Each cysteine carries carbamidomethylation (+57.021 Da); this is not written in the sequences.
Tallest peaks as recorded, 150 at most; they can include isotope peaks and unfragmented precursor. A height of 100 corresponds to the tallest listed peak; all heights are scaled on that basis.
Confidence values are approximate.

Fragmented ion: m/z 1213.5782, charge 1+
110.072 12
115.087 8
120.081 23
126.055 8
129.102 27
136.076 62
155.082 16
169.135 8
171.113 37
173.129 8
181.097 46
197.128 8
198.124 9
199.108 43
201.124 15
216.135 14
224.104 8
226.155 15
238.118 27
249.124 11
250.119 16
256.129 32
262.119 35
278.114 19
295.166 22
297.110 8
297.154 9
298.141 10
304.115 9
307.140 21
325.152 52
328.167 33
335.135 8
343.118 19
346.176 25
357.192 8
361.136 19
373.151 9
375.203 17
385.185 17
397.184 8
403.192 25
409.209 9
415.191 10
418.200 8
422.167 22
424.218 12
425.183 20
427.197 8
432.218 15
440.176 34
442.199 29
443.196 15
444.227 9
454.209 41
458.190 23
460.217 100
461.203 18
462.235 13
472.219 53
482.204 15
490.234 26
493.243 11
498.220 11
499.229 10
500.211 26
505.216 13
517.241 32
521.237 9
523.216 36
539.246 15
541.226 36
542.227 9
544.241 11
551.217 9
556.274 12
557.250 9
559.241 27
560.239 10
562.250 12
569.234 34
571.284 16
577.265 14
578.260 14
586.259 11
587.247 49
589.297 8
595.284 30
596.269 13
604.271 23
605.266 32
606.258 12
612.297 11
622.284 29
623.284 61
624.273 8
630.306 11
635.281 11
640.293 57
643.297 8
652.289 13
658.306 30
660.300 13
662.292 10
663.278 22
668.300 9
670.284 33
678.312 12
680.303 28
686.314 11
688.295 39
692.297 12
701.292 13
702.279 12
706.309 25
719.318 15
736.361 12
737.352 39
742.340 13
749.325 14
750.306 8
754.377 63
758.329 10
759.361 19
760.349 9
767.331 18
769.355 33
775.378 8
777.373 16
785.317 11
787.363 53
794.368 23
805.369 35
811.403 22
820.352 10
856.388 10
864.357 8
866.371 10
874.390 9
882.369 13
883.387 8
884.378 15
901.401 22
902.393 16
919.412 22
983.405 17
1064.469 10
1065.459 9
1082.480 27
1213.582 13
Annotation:
295.166  y2 +YL
409.209  y3 +N
556.274  y4 +F
754.377  y6 +PT
811.403  y7 +G
201.124  b2 +VT
557.250  b6
658.306  b7 +T
805.369  b8 +F
919.412  b9 +N
1082.480  b10 +Y
736.361  y6-H2O
737.352  y6-NH3
794.368  y7-NH3
442.199  b5-H2O
539.246  b6-H2O
640.293  b7-H2O
787.363  b8-H2O
901.401  b9-H2O
1064.469  b10-H2O
1065.459  b10-NH3
173.129  a2
630.306  a7
777.373  a8
1213.582  precursor
238.118  internal GPT-H2O
256.129  internal GPT
304.115  internal TDS
328.167  internal PTF-H2O
346.176  internal PTF
361.136  internal TDSG
425.183  internal FNY
460.217  internal PTFN
623.284  internal PTFNY
120.081  imm F
136.076  imm Y
Proposed peptide: VTDSGPTFNYL (prob. 99%)
Formula: C55H80N12O19; Theoretical neutral mass: 1212.5663 Da; Error: +3.8 ppm; Bond coverage: 8 of 10; Taxon: Homo sapiens; Neutral mass: 1212.571 Da

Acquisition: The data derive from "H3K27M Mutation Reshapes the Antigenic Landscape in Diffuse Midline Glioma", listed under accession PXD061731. Derived from Homo sapiens. Experimental condition: strain: BT245; material: cells; genotype: H3K27M knockout (mutant H3F3A allele disrupted); health: diffuse midline glioma, H3K27-altered; treatment: untreated; medium: tumour stem medium; extract: HLA class I immunoprecipitation (W6/32). A protease was not used on the sample before the peptides were measured. Precursors were fragmented using HCD; instrument: Orbitrap Exploris 480.